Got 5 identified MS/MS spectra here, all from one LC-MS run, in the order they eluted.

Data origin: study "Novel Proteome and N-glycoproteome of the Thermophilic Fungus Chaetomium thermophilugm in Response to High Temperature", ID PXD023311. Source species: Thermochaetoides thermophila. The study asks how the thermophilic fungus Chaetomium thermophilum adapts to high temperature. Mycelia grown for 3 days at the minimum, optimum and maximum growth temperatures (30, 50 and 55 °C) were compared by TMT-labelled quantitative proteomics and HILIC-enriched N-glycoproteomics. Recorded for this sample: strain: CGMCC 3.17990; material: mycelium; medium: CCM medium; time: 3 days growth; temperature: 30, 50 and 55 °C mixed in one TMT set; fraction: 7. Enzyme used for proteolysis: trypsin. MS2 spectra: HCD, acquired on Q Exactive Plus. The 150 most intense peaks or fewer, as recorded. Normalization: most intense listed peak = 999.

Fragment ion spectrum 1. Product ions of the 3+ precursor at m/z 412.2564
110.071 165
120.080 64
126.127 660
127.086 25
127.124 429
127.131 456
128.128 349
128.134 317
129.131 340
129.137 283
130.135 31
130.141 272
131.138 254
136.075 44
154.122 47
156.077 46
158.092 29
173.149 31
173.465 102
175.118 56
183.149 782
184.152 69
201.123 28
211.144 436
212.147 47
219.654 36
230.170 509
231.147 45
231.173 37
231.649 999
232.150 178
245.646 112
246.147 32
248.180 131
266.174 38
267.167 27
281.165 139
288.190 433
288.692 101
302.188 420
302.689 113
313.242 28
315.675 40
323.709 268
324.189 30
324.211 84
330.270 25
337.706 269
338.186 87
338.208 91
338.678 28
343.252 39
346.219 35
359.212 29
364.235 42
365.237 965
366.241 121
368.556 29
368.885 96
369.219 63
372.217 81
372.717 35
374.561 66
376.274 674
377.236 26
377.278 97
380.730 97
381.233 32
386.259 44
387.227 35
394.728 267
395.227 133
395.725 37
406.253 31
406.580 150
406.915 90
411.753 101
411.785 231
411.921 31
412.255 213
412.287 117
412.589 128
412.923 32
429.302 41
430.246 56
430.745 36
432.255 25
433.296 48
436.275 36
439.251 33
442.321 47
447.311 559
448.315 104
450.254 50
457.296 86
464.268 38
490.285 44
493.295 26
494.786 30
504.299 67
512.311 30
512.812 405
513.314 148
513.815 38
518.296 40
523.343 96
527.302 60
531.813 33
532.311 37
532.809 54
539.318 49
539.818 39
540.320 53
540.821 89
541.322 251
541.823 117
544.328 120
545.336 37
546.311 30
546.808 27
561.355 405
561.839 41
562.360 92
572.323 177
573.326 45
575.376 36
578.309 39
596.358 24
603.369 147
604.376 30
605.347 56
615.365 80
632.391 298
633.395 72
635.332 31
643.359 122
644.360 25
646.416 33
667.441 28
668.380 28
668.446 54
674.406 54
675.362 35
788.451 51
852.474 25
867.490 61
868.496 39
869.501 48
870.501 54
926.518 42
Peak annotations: 376.274 is y1, 447.311 is y2, 575.376 is y3, 288.190 is y3^2, 646.416 is y4, 323.709 is y4^2, 343.252 is b1, 490.285 is b2, 788.451 is b5, 429.302 is y2-H2O, 561.355 is a3, 406.253 is parent-H2O^3, 406.580 is parent-NH3^3, 412.255 is parent^3, 230.170 is tag ion, 126.127 is tag reporter, 127.124 is tag reporter, 127.131 is tag reporter, 128.128 is tag reporter, 128.134 is tag reporter, 129.131 is tag reporter, 129.137 is tag reporter, 130.135 is tag reporter, 130.141 is tag reporter, 131.138 is tag reporter, 231.173 is tag ion M+1, 288.692 is y3^2 M+1, 324.211 is y4^2 M+1, 377.278 is y1 M+1, 406.915 is parent-NH3^3 M+1, 412.589 is parent^3 M+1, 412.923 is parent^3 M+2, 448.315 is y2 M+1, 562.360 is a3 M+1
ID: (tmt)-IM(ox)VAQAK(tmt) (prob. 99%)
Mods: a TMT 6/10/11-plex tag on the N-terminus, oxidation on M2 and a TMT 6/10/11-plex tag on K7; Elemental formula: C49[13C]8H101N11[15N]2O14S; Backbone bonds with an ion: 6 of 6; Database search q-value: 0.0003; Protein match: AP-3 complex subunit delta (CTHT_0066690, G0SGK8); Location: 902-908; Order not shown by the fragments: none

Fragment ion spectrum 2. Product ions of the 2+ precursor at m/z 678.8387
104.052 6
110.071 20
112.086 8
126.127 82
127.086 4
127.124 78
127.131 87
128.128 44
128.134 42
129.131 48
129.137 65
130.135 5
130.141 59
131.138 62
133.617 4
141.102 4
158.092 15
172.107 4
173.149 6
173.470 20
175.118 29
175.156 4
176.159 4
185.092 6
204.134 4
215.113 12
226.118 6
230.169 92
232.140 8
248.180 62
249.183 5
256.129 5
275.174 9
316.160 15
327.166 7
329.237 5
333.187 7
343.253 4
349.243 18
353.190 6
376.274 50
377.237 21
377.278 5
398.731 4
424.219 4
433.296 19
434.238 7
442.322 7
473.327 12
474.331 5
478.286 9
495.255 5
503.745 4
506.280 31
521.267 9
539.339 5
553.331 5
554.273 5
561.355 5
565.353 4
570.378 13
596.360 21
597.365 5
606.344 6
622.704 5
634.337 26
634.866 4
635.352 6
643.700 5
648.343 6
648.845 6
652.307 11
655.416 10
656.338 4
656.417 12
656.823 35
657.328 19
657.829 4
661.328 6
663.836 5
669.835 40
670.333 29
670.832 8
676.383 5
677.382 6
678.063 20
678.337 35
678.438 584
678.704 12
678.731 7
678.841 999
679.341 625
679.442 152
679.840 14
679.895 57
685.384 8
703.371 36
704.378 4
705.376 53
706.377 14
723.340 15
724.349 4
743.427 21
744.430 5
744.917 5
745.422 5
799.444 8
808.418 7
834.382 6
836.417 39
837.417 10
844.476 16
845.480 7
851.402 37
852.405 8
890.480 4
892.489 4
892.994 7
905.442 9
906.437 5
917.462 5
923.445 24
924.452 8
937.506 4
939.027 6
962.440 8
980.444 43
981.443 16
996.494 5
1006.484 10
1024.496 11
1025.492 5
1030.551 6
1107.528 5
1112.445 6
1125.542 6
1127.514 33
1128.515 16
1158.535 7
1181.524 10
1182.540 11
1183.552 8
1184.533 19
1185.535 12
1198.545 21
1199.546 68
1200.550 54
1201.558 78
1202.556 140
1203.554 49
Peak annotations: 175.118 is y1, 232.140 is y2, 333.187 is y3, 434.238 is y4, 521.267 is y5, 652.307 is y6, 723.340 is y7, 851.402 is y8, 980.444 is y9, 377.237 is b1, 506.280 is b2, 634.337 is b3, 705.376 is b4, 836.417 is b5, 923.445 is b6, 1024.496 is b7, 1125.542 is b8, 158.092 is y1-NH3, 215.113 is y2-NH3, 316.160 is y3-NH3, 834.382 is y8-NH3, 962.440 is y9-H2O, 905.442 is b6-H2O, 1006.484 is b7-H2O, 1107.528 is b8-H2O, 349.243 is a1, 478.286 is a2, 606.344 is a3, 677.382 is a4, 808.418 is a5, 996.494 is a7, 669.835 is parent-H2O^2, 678.841 is parent^2, 104.052 is M immonium, 112.086 is R-NH3 immonium, 230.169 is tag ion, 126.127 is tag reporter, 127.124 is tag reporter, 127.131 is tag reporter, 128.128 is tag reporter, 128.134 is tag reporter, 129.131 is tag reporter, 129.137 is tag reporter, 130.135 is tag reporter, 130.141 is tag reporter, 131.138 is tag reporter, 670.333 is parent-H2O^2 M+1, 670.832 is parent-H2O^2 M+2, 679.341 is parent^2 M+1, 679.840 is parent^2 M+2, 706.377 is b4 M+1, 724.349 is y7 M+1, 837.417 is b5 M+1, 852.405 is y8 M+1, 906.437 is b6-H2O M+1, 924.452 is b6 M+1, 981.443 is y9 M+1, 1025.492 is b7 M+1
ID: (tmt)-FEQAMSTTGR (prob. 99%)
Mods: a TMT 6/10/11-plex tag on the N-terminus; Elemental formula: C54[13C]4H94N15[15N]O19S; Backbone bonds with an ion: 9 of 9; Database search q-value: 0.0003; Protein match: 2'-phosphotransferase (CTHT_0025470, G0S5Z5); Location: 18-27; Order not shown by the fragments: none

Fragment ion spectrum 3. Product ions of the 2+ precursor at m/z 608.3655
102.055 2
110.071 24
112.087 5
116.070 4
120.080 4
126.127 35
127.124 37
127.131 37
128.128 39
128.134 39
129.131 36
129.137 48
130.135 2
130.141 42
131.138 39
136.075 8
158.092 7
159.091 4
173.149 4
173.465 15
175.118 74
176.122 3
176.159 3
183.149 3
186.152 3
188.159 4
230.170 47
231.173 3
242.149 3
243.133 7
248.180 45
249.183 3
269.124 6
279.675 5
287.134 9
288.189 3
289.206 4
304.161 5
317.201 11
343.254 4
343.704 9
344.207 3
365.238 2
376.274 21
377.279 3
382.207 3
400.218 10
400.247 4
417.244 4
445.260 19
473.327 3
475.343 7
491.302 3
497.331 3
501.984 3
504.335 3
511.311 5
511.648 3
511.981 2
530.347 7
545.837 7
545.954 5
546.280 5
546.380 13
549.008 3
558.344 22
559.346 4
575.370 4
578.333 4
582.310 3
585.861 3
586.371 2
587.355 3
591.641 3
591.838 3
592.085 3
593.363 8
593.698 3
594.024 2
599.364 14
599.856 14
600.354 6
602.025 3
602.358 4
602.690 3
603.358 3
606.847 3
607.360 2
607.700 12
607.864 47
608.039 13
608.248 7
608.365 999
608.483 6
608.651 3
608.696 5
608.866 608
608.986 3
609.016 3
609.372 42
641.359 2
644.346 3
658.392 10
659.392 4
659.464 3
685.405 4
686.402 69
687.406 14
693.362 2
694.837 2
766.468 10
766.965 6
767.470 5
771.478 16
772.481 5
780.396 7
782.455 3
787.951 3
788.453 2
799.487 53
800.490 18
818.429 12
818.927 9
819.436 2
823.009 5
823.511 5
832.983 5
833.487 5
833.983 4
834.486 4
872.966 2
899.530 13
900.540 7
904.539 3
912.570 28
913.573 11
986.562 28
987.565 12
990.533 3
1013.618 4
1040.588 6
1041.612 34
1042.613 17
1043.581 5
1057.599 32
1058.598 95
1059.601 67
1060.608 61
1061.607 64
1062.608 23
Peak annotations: 175.118 is y1, 304.161 is y2, 417.244 is y3, 658.392 is y5, 771.478 is y6, 899.530 is y7, 317.201 is b1, 445.260 is b2, 558.344 is b3, 686.402 is b4, 799.487 is b5, 912.570 is b6, 1041.612 is b7, 158.092 is y1-NH3, 287.134 is y2-NH3, 400.218 is y3-NH3, 641.359 is y5-NH3, 782.455 is b5-NH3, 289.206 is a1, 530.347 is a3, 1013.618 is a7, 599.364 is parent-H2O^2, 599.856 is parent-NH3^2, 608.365 is parent^2, 102.055 is E immonium, 112.087 is R-NH3 immonium, 230.170 is tag ion, 126.127 is tag reporter, 127.124 is tag reporter, 127.131 is tag reporter, 128.128 is tag reporter, 128.134 is tag reporter, 129.131 is tag reporter, 129.137 is tag reporter, 130.135 is tag reporter, 130.141 is tag reporter, 131.138 is tag reporter, 176.122 is y1 M+1, 231.173 is tag ion M+1, 559.346 is b3 M+1, 600.354 is parent-NH3^2 M+1, 659.392 is y5 M+1, 687.406 is b4 M+1, 772.481 is y6 M+1, 800.490 is b5 M+1, 900.540 is y7 M+1, 913.573 is b6 M+1, 1042.613 is b7 M+1
ID: (tmt)-SQLQILER (prob. 99%)
Mods: a TMT 6/10/11-plex tag on the N-terminus; Elemental formula: C50[13C]4H95N14[15N]O16; Backbone bonds with an ion: 7 of 7; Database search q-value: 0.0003; Protein match: BRO1 domain-containing protein (CTHT_0020270, G0S3A2); Location: 326-333; Order not shown by the fragments: none

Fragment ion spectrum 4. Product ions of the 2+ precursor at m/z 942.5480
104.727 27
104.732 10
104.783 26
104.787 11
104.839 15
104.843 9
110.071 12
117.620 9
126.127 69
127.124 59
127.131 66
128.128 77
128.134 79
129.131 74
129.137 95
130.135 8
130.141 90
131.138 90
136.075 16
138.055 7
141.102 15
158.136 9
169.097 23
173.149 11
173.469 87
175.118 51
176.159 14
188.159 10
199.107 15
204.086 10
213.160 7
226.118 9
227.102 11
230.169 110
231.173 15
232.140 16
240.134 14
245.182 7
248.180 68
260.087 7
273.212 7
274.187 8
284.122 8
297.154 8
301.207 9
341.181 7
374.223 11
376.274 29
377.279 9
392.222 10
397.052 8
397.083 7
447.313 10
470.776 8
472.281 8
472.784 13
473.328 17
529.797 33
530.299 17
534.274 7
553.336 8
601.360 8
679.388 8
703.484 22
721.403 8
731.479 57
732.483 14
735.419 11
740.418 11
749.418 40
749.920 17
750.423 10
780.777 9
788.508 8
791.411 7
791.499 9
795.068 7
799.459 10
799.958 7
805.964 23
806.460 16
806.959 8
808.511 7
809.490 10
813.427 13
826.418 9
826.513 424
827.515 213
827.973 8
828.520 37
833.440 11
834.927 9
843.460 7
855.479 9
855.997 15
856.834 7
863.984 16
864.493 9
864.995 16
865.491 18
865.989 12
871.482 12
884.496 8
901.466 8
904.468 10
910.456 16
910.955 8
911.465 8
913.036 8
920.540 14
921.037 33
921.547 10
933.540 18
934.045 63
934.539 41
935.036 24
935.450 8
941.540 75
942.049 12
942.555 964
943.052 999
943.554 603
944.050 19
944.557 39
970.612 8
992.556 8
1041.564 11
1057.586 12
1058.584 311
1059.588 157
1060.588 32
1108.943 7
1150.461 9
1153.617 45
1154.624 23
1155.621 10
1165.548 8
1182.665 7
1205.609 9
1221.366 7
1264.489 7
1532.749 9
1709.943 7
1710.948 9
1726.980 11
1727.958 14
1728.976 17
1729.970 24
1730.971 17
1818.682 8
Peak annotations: 175.118 is y1, 274.187 is y2, 826.513 is y7, 1153.617 is y10, 799.459 is y12^2, 374.223 is b2, 731.479 is b3, 1058.584 is b6, 529.797 is b6^2, 749.418 is b10^2, 805.964 is b11^2, 809.490 is y7-NH3, 1041.564 is b6-NH3, 740.418 is b10-H2O^2, 703.484 is a3, 933.540 is parent-H2O^2, 942.555 is parent^2, 213.160 is int IV, 553.336 is int PLTQI, 230.169 is tag ion, 126.127 is tag reporter, 127.124 is tag reporter, 127.131 is tag reporter, 128.128 is tag reporter, 128.134 is tag reporter, 129.131 is tag reporter, 129.137 is tag reporter, 130.135 is tag reporter, 130.141 is tag reporter, 131.138 is tag reporter, 231.173 is tag ion M+1, 530.299 is b6^2 M+1, 732.483 is b3 M+1, 749.920 is b10^2 M+1, 750.423 is b10^2 M+2, 799.958 is y12^2 M+1, 806.460 is b11^2 M+1, 806.959 is b11^2 M+2, 827.515 is y7 M+1, 828.520 is y7 M+2, 943.052 is parent^2 M+1, 943.554 is parent^2 M+2, 944.050 is parent^2 M+3, 1059.588 is b6 M+1, 1060.588 is b6 M+2, 1154.624 is y10 M+1, 1155.621 is y10 M+2
ID: (tmt)-GSK(tmt)PDDPLTQIVR (prob. 95%)
Mods: a TMT 6/10/11-plex tag on the N-terminus and a TMT 6/10/11-plex tag on K3; Elemental formula: C77[13C]8H144N20[15N]2O25; Backbone bonds with an ion: 7 of 12; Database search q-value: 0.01; Protein match: Nucleoporin NSP1 (NSP1, G0SBQ3); Location: 609-621; Order not shown by the fragments: P4-D6, P7-Q10

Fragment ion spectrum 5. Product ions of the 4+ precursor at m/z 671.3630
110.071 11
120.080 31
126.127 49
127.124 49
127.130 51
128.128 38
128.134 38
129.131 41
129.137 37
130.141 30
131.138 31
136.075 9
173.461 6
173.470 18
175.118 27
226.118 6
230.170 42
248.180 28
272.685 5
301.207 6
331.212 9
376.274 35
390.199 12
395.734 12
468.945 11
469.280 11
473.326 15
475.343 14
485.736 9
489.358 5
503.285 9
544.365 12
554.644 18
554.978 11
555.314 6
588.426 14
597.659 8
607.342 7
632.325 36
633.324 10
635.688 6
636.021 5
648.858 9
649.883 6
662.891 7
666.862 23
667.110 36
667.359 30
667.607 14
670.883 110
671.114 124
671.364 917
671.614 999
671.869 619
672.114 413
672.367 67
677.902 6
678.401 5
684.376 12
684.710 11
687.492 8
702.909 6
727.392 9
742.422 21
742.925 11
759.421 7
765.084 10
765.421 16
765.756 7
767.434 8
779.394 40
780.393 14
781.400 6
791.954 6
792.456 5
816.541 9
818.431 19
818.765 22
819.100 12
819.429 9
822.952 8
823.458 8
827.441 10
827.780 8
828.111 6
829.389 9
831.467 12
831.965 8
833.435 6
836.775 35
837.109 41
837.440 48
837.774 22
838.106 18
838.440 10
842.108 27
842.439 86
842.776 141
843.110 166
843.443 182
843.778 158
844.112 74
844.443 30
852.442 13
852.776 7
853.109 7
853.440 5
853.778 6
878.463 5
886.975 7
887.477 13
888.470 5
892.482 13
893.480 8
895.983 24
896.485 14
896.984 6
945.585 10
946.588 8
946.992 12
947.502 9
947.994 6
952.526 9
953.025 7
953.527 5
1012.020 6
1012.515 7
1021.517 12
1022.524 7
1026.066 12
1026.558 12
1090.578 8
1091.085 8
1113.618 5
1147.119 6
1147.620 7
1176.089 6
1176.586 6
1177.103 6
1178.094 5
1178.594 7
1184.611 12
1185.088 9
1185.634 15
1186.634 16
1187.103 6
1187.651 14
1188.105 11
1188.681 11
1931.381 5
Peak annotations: 175.118 is y1, 331.212 is y3^2, 395.734 is y4^2, 702.909 is y7^2, 468.945 is y7^3, 767.434 is y8^2, 831.467 is y9^2, 554.644 is y9^3, 895.983 is y10^2, 597.659 is y10^3, 952.526 is y11^2, 1026.066 is y12^2, 684.376 is y12^3, 1090.578 is y13^2, 727.392 is y13^3, 1147.119 is y14^2, 765.084 is y14^3, 390.199 is b1, 503.285 is b2, 632.325 is b3, 779.394 is b4, 892.482 is b5, 1021.517 is b6, 946.992 is b11^2, 836.775 is b14^3, 822.952 is y9-NH3^2, 886.975 is y10-H2O^2, 887.477 is y10-NH3^2, 666.862 is parent-H2O^4, 667.110 is parent-NH3^4, 671.364 is parent^4, 120.080 is F immonium, 230.170 is tag ion, 126.127 is tag reporter, 127.124 is tag reporter, 127.130 is tag reporter, 128.128 is tag reporter, 128.134 is tag reporter, 129.131 is tag reporter, 129.137 is tag reporter, 130.141 is tag reporter, 131.138 is tag reporter, 469.280 is y7^3 M+1, 554.978 is y9^3 M+1, 555.314 is y9^3 M+2, 633.324 is b3 M+1, 667.359 is parent-NH3^4 M+1, 667.607 is parent-NH3^4 M+2, 671.614 is parent^4 M+1, 671.869 is parent^4 M+2, 672.114 is parent^4 M+3, 684.710 is y12^3 M+1, 765.421 is y14^3 M+1, 765.756 is y14^3 M+2, 780.393 is b4 M+1, 781.400 is b4 M+2, 823.458 is y9-NH3^2 M+1, 831.965 is y9^2 M+1, 837.109 is b14^3 M+1, 837.440 is b14^3 M+2, 837.774 is b14^3 M+3, 893.480 is b5 M+1, 896.485 is y10^2 M+1, 896.984 is y10^2 M+2, 947.502 is b11^2 M+1, 953.025 is y11^2 M+1, 953.527 is y11^2 M+2, 1022.524 is b6 M+1, 1091.085 is y13^2 M+1, 1147.620 is y14^2 M+1
ID: (tmt)-C(cam)LEFIEQEK(tmt)QEEK(tmt)ER (prob. 99%)
Mods: a TMT 6/10/11-plex tag on the N-terminus, carbamidomethylation on C1, a TMT 6/10/11-plex tag on K9 and a TMT 6/10/11-plex tag on K13; Elemental formula: C108[13C]12H195N26[15N]3O37S; Backbone bonds with an ion: 11 of 14; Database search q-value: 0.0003; Protein match: Putative SCP160 protein (CTHT_0044100, G0S906); Location: 685-699; Order not shown by the fragments: K9-E11, K13-E14